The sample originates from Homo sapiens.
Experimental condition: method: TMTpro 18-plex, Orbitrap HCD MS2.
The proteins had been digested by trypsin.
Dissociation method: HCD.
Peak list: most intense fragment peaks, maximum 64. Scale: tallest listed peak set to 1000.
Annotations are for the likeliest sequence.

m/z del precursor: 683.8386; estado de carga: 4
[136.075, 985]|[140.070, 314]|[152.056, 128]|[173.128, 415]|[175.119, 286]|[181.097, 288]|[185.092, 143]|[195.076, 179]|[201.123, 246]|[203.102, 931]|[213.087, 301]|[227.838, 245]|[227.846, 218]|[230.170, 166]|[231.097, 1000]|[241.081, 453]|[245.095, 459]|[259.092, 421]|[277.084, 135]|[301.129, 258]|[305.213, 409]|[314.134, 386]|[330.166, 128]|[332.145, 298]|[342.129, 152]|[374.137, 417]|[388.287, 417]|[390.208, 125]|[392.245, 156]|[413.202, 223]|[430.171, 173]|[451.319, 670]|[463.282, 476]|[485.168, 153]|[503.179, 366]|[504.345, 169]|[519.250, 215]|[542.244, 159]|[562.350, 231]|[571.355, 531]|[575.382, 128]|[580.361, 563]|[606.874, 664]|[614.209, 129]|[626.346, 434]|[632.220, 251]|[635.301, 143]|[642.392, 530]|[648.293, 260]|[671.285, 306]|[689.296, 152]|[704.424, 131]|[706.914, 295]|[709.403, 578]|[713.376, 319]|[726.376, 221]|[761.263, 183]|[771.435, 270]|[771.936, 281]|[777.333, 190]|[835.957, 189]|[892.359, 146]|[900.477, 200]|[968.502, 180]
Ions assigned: internal TV-CO at 173.13; internal TV at 201.12; a2 at 203.10; b2-H2O at 213.09; b2 at 231.10; internal EE-H2O at 241.08; internal PM(ox) at 245.10; internal EE at 259.09; internal M(ox)E at 277.08; intact tag at 305.21; b3-H2O at 314.13; internal ETV at 330.17; b3 at 332.15; internal EPM(ox) at 374.14; b4-H2O at 413.20; y1 at 451.32; internal EEPM(ox) at 503.18; internal AK(tmtpro) at 504.35; b5-H2O at 542.24; y2-H2O at 562.35; y4++ at 571.36; internal AAK(tmtpro) at 575.38; y2 at 580.36; y5++ at 606.87; internal PM(ox)EEE at 632.22; y6++ at 642.39; b6-H2O at 671.29; b6 at 689.30; internal EAAK(tmtpro) at 704.42; y7++ at 706.91; y3 at 709.40; internal PM(ox)EEEE at 761.26; y8++ at 771.44; y8++ iso1 at 771.94; y9++ at 835.96; y10++ at 900.48
Best match: TETVEEPM(ox)EEEEAAK(tmtpro)EEK(tmtpro) (prob. 99%)
Monoisotopic mass: 2731.3243 Da; Explained intensity: 65%; Bond coverage: 13 of 17; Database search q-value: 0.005; Protein match: Endoplasmin (HSP90B1, P14625); Residues the ladder does not order: T1-E2, V4-E6, P7-M8